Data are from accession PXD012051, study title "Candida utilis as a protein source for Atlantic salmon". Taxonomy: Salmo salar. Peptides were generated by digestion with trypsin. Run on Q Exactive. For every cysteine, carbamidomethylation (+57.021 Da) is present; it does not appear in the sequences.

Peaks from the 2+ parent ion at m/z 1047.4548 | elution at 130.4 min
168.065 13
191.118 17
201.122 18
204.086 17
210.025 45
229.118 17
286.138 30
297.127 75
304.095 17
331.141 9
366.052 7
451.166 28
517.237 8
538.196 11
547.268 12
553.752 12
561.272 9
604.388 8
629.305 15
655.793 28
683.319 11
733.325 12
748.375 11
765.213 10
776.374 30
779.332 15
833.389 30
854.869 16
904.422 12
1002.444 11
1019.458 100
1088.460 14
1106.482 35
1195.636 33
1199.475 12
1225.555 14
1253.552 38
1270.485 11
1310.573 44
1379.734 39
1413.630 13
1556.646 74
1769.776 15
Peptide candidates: {"TGGAADRFGADSFGMDLGAFM": "99%"}
Mods: none
Formula: C90H132N24O30S2
Theoretical neutral mass: 2092.8983 Da
Explained intensity: 67%
Cleavages seen: 10 of 20
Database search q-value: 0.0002
Protein: Fibrinogen alpha chain (LOC106578169, A0A1S3N9Y0)
Neutral mass: 2092.895 Da
Cleavage: one end was not made by the enzyme
Annotation:
201.122 internal DL-CO
229.118 internal DL
286.138 internal DLG
297.127 y_2
304.095 internal GMD
451.166 internal FGMD
553.752 b_12++
629.305 b_7
655.793 b_14++
748.375 a_8
776.374 b_8
833.389 b_9
854.869 b_18-H2O++
904.422 b_10
1002.444 b_11-NH3
1019.458 b_11
1088.460 b_12-H2O
1106.482 b_12
1225.555 a_13
1253.552 b_13
1310.573 b_14
1556.646 b_16